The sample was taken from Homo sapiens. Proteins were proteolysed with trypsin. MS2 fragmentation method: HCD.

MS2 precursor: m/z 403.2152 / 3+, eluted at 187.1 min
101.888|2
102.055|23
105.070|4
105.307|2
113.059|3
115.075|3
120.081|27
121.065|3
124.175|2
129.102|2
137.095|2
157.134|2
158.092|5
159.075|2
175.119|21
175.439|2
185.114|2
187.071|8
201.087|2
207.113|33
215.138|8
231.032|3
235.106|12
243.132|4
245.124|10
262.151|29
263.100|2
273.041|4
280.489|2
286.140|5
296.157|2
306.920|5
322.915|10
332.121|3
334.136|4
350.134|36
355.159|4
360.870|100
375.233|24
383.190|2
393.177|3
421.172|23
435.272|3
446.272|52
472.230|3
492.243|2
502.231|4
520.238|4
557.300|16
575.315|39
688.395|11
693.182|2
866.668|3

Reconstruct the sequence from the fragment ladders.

The neutral mass is 1206.624 Da for the 3+ precursor at m/z 403.2152.

y series, reading in from the C-terminus, initial value water plus a proton (19.018):
y1 175.119: +156.101 = R
y2 262.151: +87.032 = S
y3 375.233: +113.082 = L/I
y4 446.272: +71.039 = A
y5 575.315: +129.043 = E
y6 688.395: +113.080 = L/I
How far from the last y ion to MH+? 519.24 = an open gap

Reading the b ions from the N-terminus, with a proton (1.007) as the start:
b2 235.106: +234.099 = a gap consistent with A + Y, or F + S, or H + P
b3 350.134: +115.028 = D
b4 421.172: +71.038 = A
b5 520.238: +99.066 = V

From these steps alone: <234.099>DAVLEALSR. Any L could be I.

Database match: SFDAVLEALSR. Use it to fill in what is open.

234.099: SF, 234.100 by calculation
Total: 1206.624 Da calculated, 1206.624 Da from the precursor.

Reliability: 99%
Matched peaks: imm E (102.055) | imm F (120.081) | y1-NH3+ (158.092) | internal-DA-CO (159.075) | y1+ (175.119) | internal-DA (187.071) | internal-EA (201.087) | a2+ (207.113) | internal-LE-CO (215.138) | b2+ (235.106) | internal-LE (243.132) | y2-NH3+ (245.124) | y2+ (262.151) | internal-DAV (286.140) | b3-H2O+ (332.121) | internal-FDA (334.136) | b3+ (350.134) | y3+ (375.233) | a4+ (393.177) | b4+ (421.172) | y4+ (446.272) | a5+ (492.243) | b5-H2O+ (502.231) | b5+ (520.238) | y5-H2O+ (557.300) | y5+ (575.315) | y6+ (688.395)